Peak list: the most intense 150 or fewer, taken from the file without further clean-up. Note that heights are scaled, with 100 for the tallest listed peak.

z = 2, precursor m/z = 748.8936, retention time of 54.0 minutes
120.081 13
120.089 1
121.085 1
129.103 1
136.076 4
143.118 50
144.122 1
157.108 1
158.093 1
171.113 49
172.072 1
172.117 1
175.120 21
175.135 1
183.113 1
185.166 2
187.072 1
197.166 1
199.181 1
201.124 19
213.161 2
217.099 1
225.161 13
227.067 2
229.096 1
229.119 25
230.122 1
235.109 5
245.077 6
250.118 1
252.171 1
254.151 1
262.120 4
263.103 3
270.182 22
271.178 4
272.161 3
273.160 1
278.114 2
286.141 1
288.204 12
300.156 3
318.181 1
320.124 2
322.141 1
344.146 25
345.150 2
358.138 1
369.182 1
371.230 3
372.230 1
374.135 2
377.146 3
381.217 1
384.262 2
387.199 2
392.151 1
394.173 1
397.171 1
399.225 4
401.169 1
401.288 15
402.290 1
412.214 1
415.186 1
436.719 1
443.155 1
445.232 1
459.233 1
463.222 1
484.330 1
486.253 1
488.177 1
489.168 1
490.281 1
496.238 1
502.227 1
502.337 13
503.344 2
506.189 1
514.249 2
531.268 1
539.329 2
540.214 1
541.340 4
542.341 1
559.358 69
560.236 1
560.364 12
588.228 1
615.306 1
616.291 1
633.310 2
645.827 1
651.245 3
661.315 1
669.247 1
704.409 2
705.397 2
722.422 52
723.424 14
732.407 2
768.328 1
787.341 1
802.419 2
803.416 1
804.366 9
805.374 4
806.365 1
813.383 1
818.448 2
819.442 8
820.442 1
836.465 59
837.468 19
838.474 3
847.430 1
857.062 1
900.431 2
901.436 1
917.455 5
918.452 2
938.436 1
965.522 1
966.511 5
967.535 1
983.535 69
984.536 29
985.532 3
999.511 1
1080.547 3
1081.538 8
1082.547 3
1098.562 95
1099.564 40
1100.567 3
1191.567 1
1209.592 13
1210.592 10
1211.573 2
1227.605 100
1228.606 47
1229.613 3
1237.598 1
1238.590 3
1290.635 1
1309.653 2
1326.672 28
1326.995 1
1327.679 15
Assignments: 120.08: imm F; 121.09: imm F iso1; 136.08: imm Y; 143.12: a2; 144.12: a2 iso1; 157.11: y1-H2O; 158.09: y1-NH3; 171.11: b2; 172.12: b2 iso1; 175.12: y1; 185.17: internal-IV-CO; 201.12: internal-VE-CO; 213.16: internal-IV; 227.07: internal-ED-H2O; 229.12: internal-VE; 230.12: internal-VE iso1; 235.11: internal-DF-CO; 245.08: internal-ED; 250.12: internal-NY-CO; 252.17: b3-H2O; 254.15: internal-GTL-H2O; 262.12: internal-FN; 263.10: internal-DF; 270.18: b3; 271.18: y2-NH3; 272.16: internal-GTL; 278.11: internal-NY; 288.20: y2; 322.14: internal-YGT; 344.15: internal-VED; 345.15: internal-VED iso1; 371.23: a4; 372.23: a4 iso1; 377.15: internal-DFN; 381.22: b4-H2O; 384.26: y3-NH3; 399.23: b4; 401.29: y3; 402.29: y3 iso1; 484.33: y4-H2O; 496.24: b5-H2O; 502.34: y4; 503.34: y4 iso1; 506.19: internal-EDFN; 514.25: b5; 540.21: internal-DFNY; 559.36: y5; 560.36: y5 iso1; 704.41: y6-H2O; 705.40: y6-NH3; 722.42: y6; 723.42: y6 iso1; 818.45: y7-H2O; 819.44: y7-NH3; 820.44: y7-NH3 iso1; 836.47: y7; 837.47: y7 iso1; 838.47: y7 iso2; 938.44: b8; 965.52: y8-H2O; 966.51: y8-NH3; 983.54: y8; 984.54: y8 iso1; 985.53: y8 iso2; 1080.55: y9-H2O; 1081.54: y9-NH3; 1082.55: y9-NH3 iso1; 1098.56: y9; 1099.56: y9 iso1; 1100.57: y9 iso2; 1191.57: b11-H2O; 1209.59: b11; 1210.59: b11 iso1; 1227.61: y10; 1228.61: y10 iso1; 1229.61: y10 iso2; 1309.65: y11-NH3; 1326.67: y11; 1327.68: y11 iso1
Shortlist: {"GIVEDFNYGTLLR": "99%"}
Modifications: none
Theoretical neutral mass: 1495.7671 Da
Cleavages seen: 11 of 12
Source protein: Protein PBDC1 (PBDC1, Q9BVG4)
Protein positions: 110-122

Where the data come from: Taxonomy: Homo sapiens. The peptide ions were fragmented by HCD.